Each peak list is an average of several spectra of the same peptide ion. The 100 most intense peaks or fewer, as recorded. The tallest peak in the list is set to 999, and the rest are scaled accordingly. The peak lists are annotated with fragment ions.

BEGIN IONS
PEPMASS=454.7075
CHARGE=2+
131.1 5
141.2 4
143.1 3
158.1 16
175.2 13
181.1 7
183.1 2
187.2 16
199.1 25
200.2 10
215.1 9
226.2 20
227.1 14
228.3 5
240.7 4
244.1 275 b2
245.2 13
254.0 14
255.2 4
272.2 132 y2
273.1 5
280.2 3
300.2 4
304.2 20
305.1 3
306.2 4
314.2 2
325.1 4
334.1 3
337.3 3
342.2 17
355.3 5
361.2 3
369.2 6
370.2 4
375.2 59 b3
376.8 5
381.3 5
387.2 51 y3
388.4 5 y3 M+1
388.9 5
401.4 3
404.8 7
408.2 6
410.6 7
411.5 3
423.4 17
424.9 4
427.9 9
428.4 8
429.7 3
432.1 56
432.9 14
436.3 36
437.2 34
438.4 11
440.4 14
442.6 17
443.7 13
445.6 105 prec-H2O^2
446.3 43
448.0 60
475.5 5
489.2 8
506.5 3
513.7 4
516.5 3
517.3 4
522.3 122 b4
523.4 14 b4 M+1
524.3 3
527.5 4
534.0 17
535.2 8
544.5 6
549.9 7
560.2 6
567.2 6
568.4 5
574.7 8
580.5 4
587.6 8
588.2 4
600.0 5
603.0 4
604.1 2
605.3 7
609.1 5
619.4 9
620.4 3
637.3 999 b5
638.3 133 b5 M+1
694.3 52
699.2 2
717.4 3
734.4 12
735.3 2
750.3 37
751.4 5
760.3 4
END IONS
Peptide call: SRMM[+15.9949]DPR
Assignment confidence: strong
Modifications: oxidation on M4
Theoretical neutral mass: 907.4004 Da
Explained intensity: 67%
Backbone bonds with an ion: 4 of 6
Protein match: ATP synthase subunit beta, mitochondrial (atp2, P22068)
Residues: 401-407
Taxon: Schizosaccharomyces pombe
Residues whose order the peaks leave open: S1-R2, P6-R7

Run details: Sample organism: Schizosaccharomyces pombe. MS2 fragmentation method: CID. MS2 resolution: low (0.5 m/z tolerance).